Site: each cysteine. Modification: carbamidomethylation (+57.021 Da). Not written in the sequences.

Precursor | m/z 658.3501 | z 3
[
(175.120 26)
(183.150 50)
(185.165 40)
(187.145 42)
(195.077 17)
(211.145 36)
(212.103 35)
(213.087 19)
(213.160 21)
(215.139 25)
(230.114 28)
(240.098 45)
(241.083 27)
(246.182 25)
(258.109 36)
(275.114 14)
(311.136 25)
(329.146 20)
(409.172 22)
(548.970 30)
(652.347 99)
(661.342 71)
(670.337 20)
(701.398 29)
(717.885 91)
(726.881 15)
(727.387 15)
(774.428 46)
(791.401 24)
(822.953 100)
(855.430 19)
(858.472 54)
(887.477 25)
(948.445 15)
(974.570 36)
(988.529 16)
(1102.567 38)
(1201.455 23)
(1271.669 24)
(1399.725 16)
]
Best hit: QEAPLITDRFN[Deamidated]ALEQVK
Assignment confidence: 0.75
Could also be: QEAPLITDRFNALEQ[Deamidated]VK (0.05); other (0.20)
Observed mass: 1972.028 Da
Peak annotations, assuming the first: 822.953 y14++, 652.347 precursor-H2O+++, 717.885 y12++, 661.342 y11++, 858.472 y15++, 183.150 int. PL-CO, 774.428 y13++, 240.098 b2-H2O, 187.145 int. IT-CO, 211.145 int. PL, 258.109 b2, 548.970 y14+++, 230.114 a2, 241.083 b2-NH3, 215.139 int. IT, 246.182 y2, 311.136 b3-H2O, 791.401 b14-H2O++, 409.172 b4-NH3, 329.146 b3, 670.337 b12-H2O++, 855.430 b15-H2O++, 727.387 b13-H2O++ isotope, 726.881 b13-H2O++

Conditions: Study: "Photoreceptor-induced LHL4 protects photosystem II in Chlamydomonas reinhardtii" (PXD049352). Species: Chlamydomonas reinhardtii. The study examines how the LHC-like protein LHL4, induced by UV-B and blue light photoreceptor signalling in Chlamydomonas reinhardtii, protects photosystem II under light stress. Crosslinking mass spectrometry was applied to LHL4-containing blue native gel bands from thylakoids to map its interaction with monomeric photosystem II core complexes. Proteins were digested with trypsin. Instrument for these spectra: Orbitrap Exploris 480.